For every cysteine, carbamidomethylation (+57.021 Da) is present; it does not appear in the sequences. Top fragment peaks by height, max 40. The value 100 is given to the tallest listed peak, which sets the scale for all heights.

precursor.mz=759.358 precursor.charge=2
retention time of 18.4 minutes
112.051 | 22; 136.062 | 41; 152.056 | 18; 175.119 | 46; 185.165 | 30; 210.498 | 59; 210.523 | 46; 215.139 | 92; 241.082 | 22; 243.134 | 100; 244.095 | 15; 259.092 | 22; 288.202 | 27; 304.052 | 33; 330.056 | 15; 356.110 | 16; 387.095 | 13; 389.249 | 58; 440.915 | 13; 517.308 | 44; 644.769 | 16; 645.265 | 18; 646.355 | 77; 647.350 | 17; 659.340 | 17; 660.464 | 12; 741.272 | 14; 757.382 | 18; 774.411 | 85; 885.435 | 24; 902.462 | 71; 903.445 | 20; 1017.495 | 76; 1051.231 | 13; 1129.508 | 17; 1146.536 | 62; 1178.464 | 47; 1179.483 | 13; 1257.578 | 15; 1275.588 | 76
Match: LEEEDQQEQTLR
Posterior probability: 99%
Elemental formula: C61H100N18O27; Theoretical neutral mass: 1516.7005 Da; Share of listed intensity explained: 66%; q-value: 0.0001; Residues the ladder does not order: L1-E2
Marked peaks:
mz,ion
175.119,y1
215.139,a2
241.082,internal EE-H2O
243.134,b2
244.095,internal DQ
259.092,internal EE
288.202,y2
389.249,y3
517.308,y4
646.355,y5
757.382,y6-NH3
774.411,y6
885.435,y7-NH3
902.462,y7
1017.495,y8
1129.508,y9-NH3
1146.536,y9
1257.578,y10-H2O
1275.588,y10

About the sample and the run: Derived from Toxoplasma gondii. The protease used was trypsin. Run on Q Exactive HF.